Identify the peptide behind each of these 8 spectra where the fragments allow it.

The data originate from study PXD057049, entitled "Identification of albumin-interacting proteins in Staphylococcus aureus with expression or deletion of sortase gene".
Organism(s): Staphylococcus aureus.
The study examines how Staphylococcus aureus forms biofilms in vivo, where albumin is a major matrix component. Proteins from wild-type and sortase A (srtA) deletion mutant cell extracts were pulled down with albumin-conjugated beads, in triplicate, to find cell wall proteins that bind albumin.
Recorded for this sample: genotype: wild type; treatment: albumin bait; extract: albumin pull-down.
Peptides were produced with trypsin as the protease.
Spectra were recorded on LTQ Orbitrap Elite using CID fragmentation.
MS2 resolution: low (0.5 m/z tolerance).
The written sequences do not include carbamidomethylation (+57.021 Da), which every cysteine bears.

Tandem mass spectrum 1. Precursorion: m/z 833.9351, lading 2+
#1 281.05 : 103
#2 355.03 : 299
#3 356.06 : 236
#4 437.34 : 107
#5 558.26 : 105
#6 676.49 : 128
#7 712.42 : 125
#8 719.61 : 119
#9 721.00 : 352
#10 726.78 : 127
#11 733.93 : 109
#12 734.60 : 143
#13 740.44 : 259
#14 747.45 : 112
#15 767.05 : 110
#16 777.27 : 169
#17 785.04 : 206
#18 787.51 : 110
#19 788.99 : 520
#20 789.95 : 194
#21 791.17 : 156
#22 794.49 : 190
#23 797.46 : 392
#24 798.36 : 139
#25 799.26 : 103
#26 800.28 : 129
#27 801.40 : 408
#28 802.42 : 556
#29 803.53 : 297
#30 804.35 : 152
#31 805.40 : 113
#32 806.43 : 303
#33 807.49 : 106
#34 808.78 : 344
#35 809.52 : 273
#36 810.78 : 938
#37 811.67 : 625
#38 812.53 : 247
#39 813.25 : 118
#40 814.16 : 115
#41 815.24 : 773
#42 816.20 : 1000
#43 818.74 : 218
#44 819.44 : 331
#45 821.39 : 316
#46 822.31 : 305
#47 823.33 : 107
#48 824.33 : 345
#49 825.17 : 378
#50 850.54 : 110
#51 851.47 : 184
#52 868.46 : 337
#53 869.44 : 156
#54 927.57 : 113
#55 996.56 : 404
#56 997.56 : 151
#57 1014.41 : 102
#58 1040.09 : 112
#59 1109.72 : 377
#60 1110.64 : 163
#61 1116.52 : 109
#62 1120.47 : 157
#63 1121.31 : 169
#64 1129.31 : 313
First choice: ISDEILKQTSDVYR (0.90)
Modifications: none
Elemental formula: C72H119N19O26
Share of listed intensity explained: 18%
Backbone bonds with an ion: 7 of 13
Peak assignments:
996.56: y8
825.17: precursor-H2O++
1109.72: y9
868.46: y7
740.44: y6
851.47: y7-NH3
1110.64: y9 13C
869.44: y7 13C
997.56: y8 13C
676.49: y11++
927.57: b8
733.93: y12++
437.34: y3
558.26: b5

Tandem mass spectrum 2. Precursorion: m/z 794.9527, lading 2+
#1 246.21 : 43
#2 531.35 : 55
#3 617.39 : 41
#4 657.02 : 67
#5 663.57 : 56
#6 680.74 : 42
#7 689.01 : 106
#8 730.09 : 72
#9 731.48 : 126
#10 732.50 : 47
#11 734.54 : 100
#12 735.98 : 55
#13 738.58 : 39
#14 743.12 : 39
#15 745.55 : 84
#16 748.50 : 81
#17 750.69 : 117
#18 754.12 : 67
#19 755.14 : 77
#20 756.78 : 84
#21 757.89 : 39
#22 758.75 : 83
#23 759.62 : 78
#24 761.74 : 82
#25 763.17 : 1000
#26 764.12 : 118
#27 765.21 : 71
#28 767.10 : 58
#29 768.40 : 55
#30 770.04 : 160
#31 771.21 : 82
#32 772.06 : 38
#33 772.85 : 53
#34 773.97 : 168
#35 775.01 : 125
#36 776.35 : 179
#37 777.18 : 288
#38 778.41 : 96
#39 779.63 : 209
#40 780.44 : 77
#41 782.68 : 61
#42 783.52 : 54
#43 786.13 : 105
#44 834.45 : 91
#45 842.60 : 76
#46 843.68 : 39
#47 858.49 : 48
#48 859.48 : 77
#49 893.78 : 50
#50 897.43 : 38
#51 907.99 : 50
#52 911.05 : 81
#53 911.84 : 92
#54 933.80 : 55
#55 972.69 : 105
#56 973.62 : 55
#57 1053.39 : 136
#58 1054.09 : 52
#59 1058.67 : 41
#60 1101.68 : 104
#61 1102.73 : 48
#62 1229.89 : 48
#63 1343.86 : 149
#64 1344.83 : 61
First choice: VLM[Oxidation]KELQSLGLDVK (0.99)
Modifications: oxidation on M3
Elemental formula: C70H125N17O22S
Share of listed intensity explained: 24%
Backbone bonds with an ion: 9 of 13
Source protein: DNA-directed RNA polymerase subunit beta (rpoB, Q932F8)
Peak assignments:
1343.86: b12
731.48: y7
689.01: y12++
972.69: y9
786.13: precursor-H2O++
1101.68: y10
745.55: y13++
859.48: y8
842.60: y8-NH3
1344.83: b12 13C
531.35: y5
973.62: y9 13C
1102.73: y10 13C
858.49: b7
1229.89: y11
732.50: y7 13C
246.21: y2
1058.67: b9
617.39: b5
843.68: y8-NH3 13C

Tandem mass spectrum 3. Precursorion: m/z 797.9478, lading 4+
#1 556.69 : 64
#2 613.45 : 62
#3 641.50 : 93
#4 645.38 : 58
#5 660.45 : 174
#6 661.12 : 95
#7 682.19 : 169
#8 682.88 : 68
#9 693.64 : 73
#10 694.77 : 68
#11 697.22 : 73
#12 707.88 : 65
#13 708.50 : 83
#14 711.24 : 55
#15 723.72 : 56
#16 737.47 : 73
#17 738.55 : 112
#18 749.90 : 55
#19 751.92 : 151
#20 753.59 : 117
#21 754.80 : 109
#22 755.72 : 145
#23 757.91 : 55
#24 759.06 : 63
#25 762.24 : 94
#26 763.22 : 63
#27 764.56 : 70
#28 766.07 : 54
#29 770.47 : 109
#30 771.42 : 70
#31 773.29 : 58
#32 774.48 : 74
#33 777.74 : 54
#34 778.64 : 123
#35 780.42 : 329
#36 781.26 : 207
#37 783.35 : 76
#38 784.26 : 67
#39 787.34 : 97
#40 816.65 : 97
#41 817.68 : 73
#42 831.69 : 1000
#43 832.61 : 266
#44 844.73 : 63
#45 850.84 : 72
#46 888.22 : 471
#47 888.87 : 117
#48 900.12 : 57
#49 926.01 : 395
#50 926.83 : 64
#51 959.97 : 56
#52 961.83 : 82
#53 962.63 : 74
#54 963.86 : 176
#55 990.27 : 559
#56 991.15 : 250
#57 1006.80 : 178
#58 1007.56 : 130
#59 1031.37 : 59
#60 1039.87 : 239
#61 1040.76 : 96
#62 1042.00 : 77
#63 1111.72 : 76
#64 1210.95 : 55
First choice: TAEILLENKVVGFIGELHPILAADNDLKR (0.99)
Modifications: none
Elemental formula: C144H238N38O43
Share of listed intensity explained: 41%
Backbone bonds with an ion: 9 of 28
Peak assignments:
831.69: y15++
990.27: y18++
888.22: y16++
926.01: y25+++
1039.87: y19++
660.45: y18+++
738.55: y13++
770.47: b7
641.50: b6 or y17+++
961.83: y17++
1111.72: b10
764.56: b14++
771.42: b7 13C
645.38: y5

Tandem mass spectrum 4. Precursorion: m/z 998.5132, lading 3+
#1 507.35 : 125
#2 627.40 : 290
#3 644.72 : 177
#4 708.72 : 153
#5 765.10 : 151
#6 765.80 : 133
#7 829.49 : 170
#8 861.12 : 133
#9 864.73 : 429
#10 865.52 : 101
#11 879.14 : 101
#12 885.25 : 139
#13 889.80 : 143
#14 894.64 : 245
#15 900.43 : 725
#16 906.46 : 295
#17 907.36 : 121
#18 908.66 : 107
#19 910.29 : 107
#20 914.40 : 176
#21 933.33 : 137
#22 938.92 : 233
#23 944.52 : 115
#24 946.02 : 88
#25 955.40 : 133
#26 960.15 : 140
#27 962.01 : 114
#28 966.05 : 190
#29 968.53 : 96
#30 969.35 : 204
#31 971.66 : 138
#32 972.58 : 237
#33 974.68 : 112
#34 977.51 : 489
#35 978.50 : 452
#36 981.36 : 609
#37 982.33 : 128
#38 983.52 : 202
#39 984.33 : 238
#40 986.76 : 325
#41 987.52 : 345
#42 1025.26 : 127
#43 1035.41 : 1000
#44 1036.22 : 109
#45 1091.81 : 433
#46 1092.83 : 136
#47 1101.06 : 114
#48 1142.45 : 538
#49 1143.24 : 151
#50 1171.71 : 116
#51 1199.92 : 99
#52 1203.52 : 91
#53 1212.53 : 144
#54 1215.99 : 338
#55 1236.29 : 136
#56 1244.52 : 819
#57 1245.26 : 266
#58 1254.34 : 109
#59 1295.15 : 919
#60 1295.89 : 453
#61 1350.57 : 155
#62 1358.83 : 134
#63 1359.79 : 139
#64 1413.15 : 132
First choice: YNQTGM[Oxidation]TLNQVAQIQAGLQYKPQVQR (0.50); alternatively YNQTGM[Oxidation]TLNQVAQLQAGLQYKPQVQR (0.50)
Peak assignments (top candidate):
1035.41: y18++
1295.15: y23++
1244.52: y22++
1142.45: y20++
1091.81: y19++
864.73: y15++
1215.99: y21++
906.46: y24+++
627.40: y5
914.40: y16++
765.10: y13++
889.80: b16++
1358.83: y24++
507.35: b4
974.68: b18++

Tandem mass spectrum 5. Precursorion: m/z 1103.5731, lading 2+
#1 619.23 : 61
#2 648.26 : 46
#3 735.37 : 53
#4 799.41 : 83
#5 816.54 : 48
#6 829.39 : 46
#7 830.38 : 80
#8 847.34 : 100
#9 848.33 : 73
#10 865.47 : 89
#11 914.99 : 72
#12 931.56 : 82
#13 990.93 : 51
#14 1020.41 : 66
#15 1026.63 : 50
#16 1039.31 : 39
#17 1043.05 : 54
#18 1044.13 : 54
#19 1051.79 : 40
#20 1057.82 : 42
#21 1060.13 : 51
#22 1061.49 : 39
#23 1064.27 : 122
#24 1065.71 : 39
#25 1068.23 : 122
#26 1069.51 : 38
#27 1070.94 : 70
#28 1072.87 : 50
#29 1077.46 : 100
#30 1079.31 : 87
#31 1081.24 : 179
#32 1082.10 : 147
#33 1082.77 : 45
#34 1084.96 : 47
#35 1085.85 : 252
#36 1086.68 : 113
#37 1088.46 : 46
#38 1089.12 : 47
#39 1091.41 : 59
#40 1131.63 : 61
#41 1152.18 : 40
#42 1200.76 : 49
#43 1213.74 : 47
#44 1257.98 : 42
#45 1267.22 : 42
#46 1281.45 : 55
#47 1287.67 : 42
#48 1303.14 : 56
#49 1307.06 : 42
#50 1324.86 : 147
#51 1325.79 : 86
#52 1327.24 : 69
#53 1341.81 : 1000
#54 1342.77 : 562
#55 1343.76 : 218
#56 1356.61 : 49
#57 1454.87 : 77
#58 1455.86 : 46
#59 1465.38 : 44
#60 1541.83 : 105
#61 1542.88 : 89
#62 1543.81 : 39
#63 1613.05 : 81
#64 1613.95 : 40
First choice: YGNTSAASIPLSIDQELKNGK (0.90)
Modifications: none
Elemental formula: C95H156N26O34
Share of listed intensity explained: 47%
Backbone bonds with an ion: 7 of 20
Source protein: Beta-ketoacyl-[acyl-carrier-protein] synthase III (fabH, P68795)
Peak assignments:
1341.81: y12
1342.77: y12 13C
1324.86: y12-NH3
1541.83: y14
847.34: b9-H2O
865.47: b9
1542.88: y14 13C
1325.79: y12-NH3 13C
799.41: y7-NH3
931.56: y8
1613.05: y15
1454.87: y13
1131.63: y10
735.37: b8-NH3
1026.63: y9-H2O
816.54: y7
648.26: b7-NH3
1455.86: y13 13C
1613.95: y15 13C

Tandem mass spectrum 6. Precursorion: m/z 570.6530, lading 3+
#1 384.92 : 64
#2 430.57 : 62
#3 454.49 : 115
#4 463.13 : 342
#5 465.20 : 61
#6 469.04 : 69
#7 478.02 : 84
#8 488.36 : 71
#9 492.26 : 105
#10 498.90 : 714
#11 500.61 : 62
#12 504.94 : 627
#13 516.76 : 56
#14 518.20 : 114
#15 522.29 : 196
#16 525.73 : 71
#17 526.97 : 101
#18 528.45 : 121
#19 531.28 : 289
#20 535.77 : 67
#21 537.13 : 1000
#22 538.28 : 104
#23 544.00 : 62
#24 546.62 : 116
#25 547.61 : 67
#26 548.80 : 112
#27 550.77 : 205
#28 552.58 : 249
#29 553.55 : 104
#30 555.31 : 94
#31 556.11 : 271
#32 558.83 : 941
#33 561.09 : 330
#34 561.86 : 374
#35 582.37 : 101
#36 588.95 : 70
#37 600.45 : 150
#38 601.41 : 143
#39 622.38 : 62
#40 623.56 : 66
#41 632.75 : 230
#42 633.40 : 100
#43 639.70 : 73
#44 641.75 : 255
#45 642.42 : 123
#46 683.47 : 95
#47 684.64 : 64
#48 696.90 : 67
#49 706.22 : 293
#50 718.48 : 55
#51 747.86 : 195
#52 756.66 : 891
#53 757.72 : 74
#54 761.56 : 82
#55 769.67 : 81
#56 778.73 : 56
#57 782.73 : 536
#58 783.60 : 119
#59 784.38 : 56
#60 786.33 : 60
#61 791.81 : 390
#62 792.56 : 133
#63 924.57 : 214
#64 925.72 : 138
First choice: TPTEQTKPVQPKVEK (0.99)
Modifications: none
Elemental formula: C75H128N20O25
Share of listed intensity explained: 41%
Backbone bonds with an ion: 9 of 14
Peak assignments:
537.13: y14+++
756.66: y13++
504.94: y13+++
782.73: b14++
463.13: y8++
706.22: y12++
556.11: b10++
641.75: y11++
924.57: y8
600.45: y5
925.72: y8 13C
492.26: b9++
582.37: y5-H2O
526.97: y9++
786.33: b7

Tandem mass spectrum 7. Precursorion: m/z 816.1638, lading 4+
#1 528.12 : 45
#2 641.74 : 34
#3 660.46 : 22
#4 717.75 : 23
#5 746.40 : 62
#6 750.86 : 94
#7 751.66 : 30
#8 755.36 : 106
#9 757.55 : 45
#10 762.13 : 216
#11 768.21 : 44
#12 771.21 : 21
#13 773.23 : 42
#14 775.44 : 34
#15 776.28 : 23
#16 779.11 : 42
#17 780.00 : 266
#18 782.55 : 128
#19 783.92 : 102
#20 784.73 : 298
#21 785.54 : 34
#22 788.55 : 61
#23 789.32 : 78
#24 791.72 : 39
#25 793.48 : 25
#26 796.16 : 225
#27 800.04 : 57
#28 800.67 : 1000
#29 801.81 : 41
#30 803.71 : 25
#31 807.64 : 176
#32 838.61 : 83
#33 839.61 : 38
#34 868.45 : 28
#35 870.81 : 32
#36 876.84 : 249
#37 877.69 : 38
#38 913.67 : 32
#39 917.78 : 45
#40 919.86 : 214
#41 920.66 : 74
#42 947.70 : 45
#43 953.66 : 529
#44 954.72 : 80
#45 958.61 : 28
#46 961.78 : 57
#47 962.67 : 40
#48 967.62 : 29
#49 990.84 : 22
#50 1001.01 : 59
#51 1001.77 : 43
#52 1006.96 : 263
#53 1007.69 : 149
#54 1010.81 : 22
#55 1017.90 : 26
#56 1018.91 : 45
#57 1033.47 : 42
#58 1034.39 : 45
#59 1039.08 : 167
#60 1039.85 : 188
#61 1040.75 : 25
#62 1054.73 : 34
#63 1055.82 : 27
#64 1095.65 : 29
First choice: M[Oxidation]PCTEDYLSLILNRLCVLHEKTPVSEK (0.99)
Modifications: oxidation on M1
Elemental formula: C141H233N37O45S3
Share of listed intensity explained: 15%
Backbone bonds with an ion: 5 of 26
Source protein: Albumin (ALB, P02769)
Peak assignments:
876.84: y22+++
919.86: y23+++
1039.08: y26+++ or b17-H2O++
782.55: b19+++
783.92: b13++ or y20+++
788.55: y7
660.46: y6

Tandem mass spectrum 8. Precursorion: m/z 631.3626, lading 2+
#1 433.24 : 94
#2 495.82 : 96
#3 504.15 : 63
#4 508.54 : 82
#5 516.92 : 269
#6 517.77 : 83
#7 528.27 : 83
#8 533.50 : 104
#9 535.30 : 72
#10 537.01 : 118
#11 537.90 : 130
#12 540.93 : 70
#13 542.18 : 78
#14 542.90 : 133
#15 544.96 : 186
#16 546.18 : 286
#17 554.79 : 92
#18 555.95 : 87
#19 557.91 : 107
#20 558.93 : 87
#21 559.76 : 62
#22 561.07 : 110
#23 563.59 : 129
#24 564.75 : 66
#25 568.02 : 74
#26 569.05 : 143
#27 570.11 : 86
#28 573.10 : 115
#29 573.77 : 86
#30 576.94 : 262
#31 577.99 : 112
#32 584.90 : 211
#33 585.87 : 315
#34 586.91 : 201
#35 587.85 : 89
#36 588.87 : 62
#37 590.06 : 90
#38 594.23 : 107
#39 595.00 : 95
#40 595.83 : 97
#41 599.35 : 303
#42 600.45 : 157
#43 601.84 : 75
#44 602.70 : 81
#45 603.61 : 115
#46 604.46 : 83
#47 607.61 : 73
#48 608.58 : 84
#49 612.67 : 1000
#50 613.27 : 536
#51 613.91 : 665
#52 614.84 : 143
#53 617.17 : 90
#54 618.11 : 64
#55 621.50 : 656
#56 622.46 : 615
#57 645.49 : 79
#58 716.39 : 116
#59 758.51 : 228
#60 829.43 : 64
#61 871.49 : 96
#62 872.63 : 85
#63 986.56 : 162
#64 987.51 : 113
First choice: M[Oxidation]KDILVIGATGK (0.99)
Modifications: oxidation on M1
Elemental formula: C55H100N14O17S
Share of listed intensity explained: 18%
Backbone bonds with an ion: 6 of 11
Peak assignments:
599.35: b5-H2O
546.18: y6
758.51: y8
986.56: y10
600.45: b5-H2O 13C
716.39: b6
987.51: y10 13C
871.49: y9
433.24: y5
617.17: b5
645.49: y7
829.43: b7
504.15: b4